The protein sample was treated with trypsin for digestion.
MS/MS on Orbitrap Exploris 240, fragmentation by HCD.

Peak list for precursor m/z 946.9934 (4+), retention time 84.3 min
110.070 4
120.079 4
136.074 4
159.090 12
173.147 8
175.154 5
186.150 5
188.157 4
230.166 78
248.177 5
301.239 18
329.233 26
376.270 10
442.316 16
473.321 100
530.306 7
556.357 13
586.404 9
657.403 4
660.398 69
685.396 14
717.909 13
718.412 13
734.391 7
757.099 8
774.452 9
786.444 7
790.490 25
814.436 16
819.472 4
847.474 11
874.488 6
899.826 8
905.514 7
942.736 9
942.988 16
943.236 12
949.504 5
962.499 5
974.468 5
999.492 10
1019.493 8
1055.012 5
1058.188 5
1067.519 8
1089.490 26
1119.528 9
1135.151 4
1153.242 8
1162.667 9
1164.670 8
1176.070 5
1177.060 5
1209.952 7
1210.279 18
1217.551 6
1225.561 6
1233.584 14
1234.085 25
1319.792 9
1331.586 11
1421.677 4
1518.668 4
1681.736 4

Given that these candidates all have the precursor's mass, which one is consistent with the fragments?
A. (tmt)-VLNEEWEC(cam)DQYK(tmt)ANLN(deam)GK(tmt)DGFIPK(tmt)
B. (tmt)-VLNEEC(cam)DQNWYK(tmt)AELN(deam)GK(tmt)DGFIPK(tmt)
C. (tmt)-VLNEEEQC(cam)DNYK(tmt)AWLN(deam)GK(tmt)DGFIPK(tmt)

B = (tmt)-VLNEEC(cam)DQNWYK(tmt)AELN(deam)GK(tmt)DGFIPK(tmt).

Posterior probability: 99%
What each peak is:
120.079: F immonium
136.074: Y immonium
159.090: W immonium
230.166: cleaved tag
301.239: a1
329.233: b1
376.270: y1
442.316: b2
473.321: y2
530.306: int(N(deam)GK(tmt))
556.357: b3
586.404: y3
657.403: a4
660.398: y8^2
685.396: b4
717.909: y9^2
718.412: y9^2+i
774.452: y10^2
786.444: a5
790.490: y5
814.436: b5
874.488: y12^2
905.514: y6
942.736: precursor-17^4
942.988: precursor-17^4+i
943.236: precursor-17^4+2i
974.468: b6
1019.493: b12^2
1055.012: b13^2
1089.490: b7
1119.528: b14^2
1176.070: b15^2
1217.551: b8
1233.584: b16^2
1234.085: b16^2+i
1319.792: y8
1331.586: b9